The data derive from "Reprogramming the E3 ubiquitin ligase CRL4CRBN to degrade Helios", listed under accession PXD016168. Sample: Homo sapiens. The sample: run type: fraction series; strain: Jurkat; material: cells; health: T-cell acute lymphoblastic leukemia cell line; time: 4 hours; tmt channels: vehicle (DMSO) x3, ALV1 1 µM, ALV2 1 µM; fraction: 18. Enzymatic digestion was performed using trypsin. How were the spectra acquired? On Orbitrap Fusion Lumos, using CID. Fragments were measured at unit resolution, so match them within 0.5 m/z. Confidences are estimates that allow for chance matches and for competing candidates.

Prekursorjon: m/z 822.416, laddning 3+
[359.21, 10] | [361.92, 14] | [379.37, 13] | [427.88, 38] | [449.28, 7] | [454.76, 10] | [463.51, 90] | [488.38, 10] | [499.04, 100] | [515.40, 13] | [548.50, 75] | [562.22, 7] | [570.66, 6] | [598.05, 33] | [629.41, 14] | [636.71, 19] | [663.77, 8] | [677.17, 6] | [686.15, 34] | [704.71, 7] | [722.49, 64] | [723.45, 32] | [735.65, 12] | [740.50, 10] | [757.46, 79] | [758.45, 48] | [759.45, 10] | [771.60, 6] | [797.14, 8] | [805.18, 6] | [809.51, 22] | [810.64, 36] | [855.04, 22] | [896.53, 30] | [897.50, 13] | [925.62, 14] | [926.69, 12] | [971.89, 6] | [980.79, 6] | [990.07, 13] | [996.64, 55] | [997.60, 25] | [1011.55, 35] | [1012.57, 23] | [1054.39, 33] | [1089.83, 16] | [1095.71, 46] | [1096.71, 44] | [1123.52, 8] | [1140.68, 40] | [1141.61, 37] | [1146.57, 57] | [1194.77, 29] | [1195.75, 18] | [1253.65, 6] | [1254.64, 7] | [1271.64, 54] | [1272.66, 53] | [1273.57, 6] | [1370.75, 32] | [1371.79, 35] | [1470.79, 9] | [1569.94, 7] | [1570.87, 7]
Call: (+229.16)-EGVNQPAAVVMEDSSPHEALR
How sure: high, 99%
Formula: C101[13C]4H170N29[15N]O36S
Calculated monoisotopic mass: 2464.2219 Da
Matched intensity: 73%
Bond coverage: 14 of 20
From protein: Leucine zipper protein 1 (LUZP1, Q86V48)
Peak annotations:
m/z 359.21: b1 or y3
m/z 361.92: y6++
m/z 379.37: b5++
m/z 463.51: b7++
m/z 488.38: y4
m/z 499.04: b8++
m/z 515.40: b3
m/z 598.05: b10++
m/z 629.41: b4
m/z 636.71: y11++
m/z 663.77: b11++
m/z 686.15: y12++
m/z 722.49: y6
m/z 723.45: y6 isotope
m/z 735.65: y13++
m/z 740.50: b5-NH3
m/z 757.46: b5
m/z 758.45: b5 isotope
m/z 809.51: y7
m/z 855.04: y16++
m/z 896.53: y8
m/z 897.50: y8 isotope
m/z 925.62: b7
m/z 980.79: b17-H2O++
m/z 996.64: b8
m/z 997.60: b8 isotope
m/z 1011.55: y9
m/z 1012.57: y9 isotope
m/z 1054.39: y20++ or b18++
m/z 1089.83: b19++
m/z 1095.71: b9
m/z 1123.52: y10-NH3
m/z 1140.68: y10
m/z 1194.77: b10
m/z 1195.75: b10 isotope
m/z 1253.65: y11-H2O
m/z 1254.64: y11-NH3
m/z 1271.64: y11
m/z 1272.66: y11 isotope
m/z 1370.75: y12
m/z 1569.94: b13
m/z 1570.87: b13 isotope